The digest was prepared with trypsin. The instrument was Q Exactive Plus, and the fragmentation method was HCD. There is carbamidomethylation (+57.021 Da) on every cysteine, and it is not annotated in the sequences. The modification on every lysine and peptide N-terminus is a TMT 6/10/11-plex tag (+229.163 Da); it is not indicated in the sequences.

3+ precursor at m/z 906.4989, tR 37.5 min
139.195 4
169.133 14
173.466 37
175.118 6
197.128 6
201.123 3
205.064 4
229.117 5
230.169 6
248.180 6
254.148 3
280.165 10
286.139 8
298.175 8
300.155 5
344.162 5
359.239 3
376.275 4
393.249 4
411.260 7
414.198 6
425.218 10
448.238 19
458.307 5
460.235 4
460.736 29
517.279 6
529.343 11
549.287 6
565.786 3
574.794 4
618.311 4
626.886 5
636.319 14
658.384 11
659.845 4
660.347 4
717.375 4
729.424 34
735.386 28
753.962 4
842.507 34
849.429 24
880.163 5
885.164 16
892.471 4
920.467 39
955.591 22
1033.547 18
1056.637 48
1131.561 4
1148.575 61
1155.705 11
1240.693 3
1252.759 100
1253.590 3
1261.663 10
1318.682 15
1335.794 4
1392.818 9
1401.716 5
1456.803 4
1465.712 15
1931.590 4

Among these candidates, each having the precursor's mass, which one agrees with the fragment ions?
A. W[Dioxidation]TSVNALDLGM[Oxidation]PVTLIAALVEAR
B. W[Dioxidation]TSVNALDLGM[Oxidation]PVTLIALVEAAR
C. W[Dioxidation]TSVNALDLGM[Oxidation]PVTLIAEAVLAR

W[Dioxidation]TSVNALDLGM[Oxidation]PVTLIAEAVLAR, choice C. Count the b and y ions that match: 21 for A, 21 for B and 24 for C.

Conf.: 0.90
What each peak is:
y12+ 1252.759
b8+ 1148.575
y10+ 1056.637
b6+ 920.467
y8+ 842.507
y7+ 729.424
b4+ 735.386
b5+ 849.429
y9+ 955.591
b1+ 448.238
b7+ 1033.547
prec-CH4SO+++ 885.164
b10+ 1318.682
b11+ 1465.712
int PV-CO 169.133
b3+ 636.319
y11+ 1155.705
y5+ 529.343
y6+ 658.384
int PVT-H2O 280.165
b9+ 1261.663
y14-CH4SO+ 1392.818
int PVT 298.175
int DLG 286.139
int PVTL 411.260
int NALD 414.198
b2+ 549.287
y1+ 175.118
int PV 197.128
tag ion 230.169
int LD 229.117
b11-CH4SO+ 1401.716
y4+ 458.307
y12++ 626.886
int ALD 300.155
int M[Oxidation]PV 344.162
y13-CH4SO+ 1335.794
y14+ 1456.803
b3-H2O+ 618.311
a6+ 892.471
b4-H2O+ 717.375
int GM[Oxidation] 205.064
int VT 201.123
y3+ 359.239